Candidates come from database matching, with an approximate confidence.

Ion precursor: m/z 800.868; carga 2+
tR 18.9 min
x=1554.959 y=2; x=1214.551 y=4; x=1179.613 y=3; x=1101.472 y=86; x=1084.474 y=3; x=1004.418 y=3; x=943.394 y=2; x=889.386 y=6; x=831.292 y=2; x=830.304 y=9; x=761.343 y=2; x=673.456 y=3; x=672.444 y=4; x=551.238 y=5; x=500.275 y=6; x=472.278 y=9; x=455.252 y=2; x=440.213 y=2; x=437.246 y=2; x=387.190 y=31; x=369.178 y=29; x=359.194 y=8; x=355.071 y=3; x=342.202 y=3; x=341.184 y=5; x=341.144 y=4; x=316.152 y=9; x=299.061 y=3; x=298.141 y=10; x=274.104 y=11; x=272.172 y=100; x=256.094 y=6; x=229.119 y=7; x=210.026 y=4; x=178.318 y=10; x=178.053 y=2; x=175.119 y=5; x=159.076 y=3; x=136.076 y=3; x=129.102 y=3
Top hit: LDSAIPDQVC(cam)DDPR
Certainty: confident
Other contenders: none found
Modifications: carbamidomethylation on C10; Monoisotopic mass: 1599.7199 Da; Intensity explained: 82%; Bond coverage: 9 of 13; Neutral mass: 1599.721 Da
Annotated peaks: 175.119 [y1 +R] | 272.172 [y2 +P] | 889.386 [y7] | 1004.418 [y8 +D] | 1101.472 [y9 +P] | 551.238 [y9 2+] | 229.119 [b2 +LD] | 316.152 [b3 +S] | 387.190 [b4 +A] | 500.275 [b5 +I] | 1214.551 [b11] | 298.141 [b3-H2O] | 369.178 [b4-H2O] | 359.194 [a4] | 472.278 [a5] | 159.076 [int SA] | 256.094 [int DSA-H2O] | 274.104 [int DSA] | 440.213 [int PDQV]

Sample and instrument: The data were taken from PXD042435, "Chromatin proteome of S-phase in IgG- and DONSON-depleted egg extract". Species sampled: Xenopus laevis. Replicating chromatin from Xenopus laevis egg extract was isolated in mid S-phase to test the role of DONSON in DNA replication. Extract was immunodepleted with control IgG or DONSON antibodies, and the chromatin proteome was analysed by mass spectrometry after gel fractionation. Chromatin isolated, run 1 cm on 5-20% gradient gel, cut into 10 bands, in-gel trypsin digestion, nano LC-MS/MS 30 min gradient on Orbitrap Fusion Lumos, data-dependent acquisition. Proteins were digested with trypsin. MS instrument: Orbitrap Fusion Lumos.